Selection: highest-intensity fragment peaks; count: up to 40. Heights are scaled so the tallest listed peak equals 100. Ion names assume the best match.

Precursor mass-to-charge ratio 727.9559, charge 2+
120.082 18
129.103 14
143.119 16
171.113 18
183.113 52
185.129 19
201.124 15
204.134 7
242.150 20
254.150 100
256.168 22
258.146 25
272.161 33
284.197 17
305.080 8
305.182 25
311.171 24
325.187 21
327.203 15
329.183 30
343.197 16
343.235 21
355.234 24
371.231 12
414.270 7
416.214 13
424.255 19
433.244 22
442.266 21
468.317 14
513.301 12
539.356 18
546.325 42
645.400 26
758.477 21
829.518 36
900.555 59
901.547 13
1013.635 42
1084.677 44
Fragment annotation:
m/z 204.134: y2 +GK
m/z 305.182: y3 +T
m/z 433.244: y4 +Q
m/z 546.325: y5 +L
m/z 645.400: y6 +V
m/z 758.477: y7 +I
m/z 829.518: y8 +A
m/z 900.555: y9 +A
m/z 1013.635: y10 +I
m/z 1084.677: y11 +A
m/z 201.124: b2 +LS
m/z 272.161: b3 +A
m/z 371.231: b4 +V
m/z 442.266: b5 +A
m/z 129.103: y1-18
m/z 416.214: y4-17
m/z 183.113: b2-18
m/z 254.150: b3-18
m/z 424.255: b5-18
m/z 343.235: a4
m/z 414.270: a5
m/z 143.119: internal AV-28
m/z 171.113: internal AV
m/z 185.129: internal AI
m/z 242.150: internal LQ
m/z 256.168: internal AIA
m/z 258.146: internal SAV
m/z 284.197: internal VAI
m/z 325.187: internal LQT-18
m/z 327.203: internal AIAA
m/z 329.183: internal SAVA
m/z 343.197: internal LQT
m/z 355.234: internal AVAI
Putative peptide: LSAVAIAAIVLQTGK
Estimated confidence: very high, 99%
Alternative assignments: none in contention
Chemical formula: C66H119N17O19
Calculated mass: 1453.8868 Da
Protein's organism: Sordaria macrospora
Order not fixed by the main ion series: L1-S2, G14-K15

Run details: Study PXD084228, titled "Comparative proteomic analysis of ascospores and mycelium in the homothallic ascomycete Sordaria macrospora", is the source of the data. Organism(s): Sordaria macrospora. Conditions of this sample: genotype: wild type; medium: SWG medium. Digestion protease: trypsin. Acquired on Q Exactive HF with HCD.